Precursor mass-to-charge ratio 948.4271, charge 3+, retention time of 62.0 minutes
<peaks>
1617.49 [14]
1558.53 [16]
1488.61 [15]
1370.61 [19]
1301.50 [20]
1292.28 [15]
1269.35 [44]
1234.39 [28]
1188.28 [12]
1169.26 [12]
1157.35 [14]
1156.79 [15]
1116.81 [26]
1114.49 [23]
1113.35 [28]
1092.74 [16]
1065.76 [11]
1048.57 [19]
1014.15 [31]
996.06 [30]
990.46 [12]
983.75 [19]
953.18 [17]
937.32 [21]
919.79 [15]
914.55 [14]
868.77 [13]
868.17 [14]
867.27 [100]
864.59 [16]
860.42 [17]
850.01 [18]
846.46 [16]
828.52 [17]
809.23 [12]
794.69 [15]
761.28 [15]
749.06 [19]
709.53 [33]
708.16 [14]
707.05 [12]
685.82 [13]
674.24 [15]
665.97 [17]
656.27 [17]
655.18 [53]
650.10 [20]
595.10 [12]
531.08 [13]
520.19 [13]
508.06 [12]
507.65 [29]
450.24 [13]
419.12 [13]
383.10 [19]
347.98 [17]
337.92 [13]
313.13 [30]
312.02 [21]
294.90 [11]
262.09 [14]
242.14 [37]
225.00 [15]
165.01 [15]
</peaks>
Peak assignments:
312.02  y2 +RH
383.10  y3 +A
655.18  y6 +GSQ
867.27  y8 +PD
1014.15  y9 +M(ox)
507.65  y9^2
1113.35  y10 +V
1370.61  y13 +SGI
864.59  y17^2
1092.74  y22^2
1156.79  y23^2 +E
1301.50  y26^2 +AAM(ox)
242.14  b2 +LQ
313.13  b3 +A
531.08  b5 +AM(ox)
860.42  b8 +EEA
1617.49  b17
809.23  b17^2
225.00  b2-NH3
761.28  a7
685.82  y13^2 or y21^3
656.27  y6 iso1
868.17  y8 iso1
1114.49  y10 iso1
First choice: LQAAM(ox)EEAQGAEGGNSGIVM(ox)PDGSQARH (firm, 99%)
Mods: oxidation on M5 and oxidation on M20; Formula: C113H183N37O45S2; Error: -0.5 ppm; Explained intensity: 46%; Bond coverage: 14 of 27; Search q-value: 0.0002; From protein: Protein-export protein SecB (secB, Q0KET5); Order taken from the database: L1-Q2, A4-M5, E7-A8, Q9-A11, E12-N15, S16-G17, P21-D22, G23-Q25, R27-H28

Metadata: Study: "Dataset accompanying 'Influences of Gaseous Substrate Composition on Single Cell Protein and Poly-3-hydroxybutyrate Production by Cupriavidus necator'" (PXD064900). The sample comes from Cupriavidus necator H16. Experimental condition: strain: H16 (ATCC 17699); material: cell pellet; medium: defined minimal medium DSM 55 modified. The protease used was trypsin. The experiment used Orbitrap Fusion Lumos as its mass spectrometer. Low-resolution MS/MS; allow 0.5 m/z on fragment masses.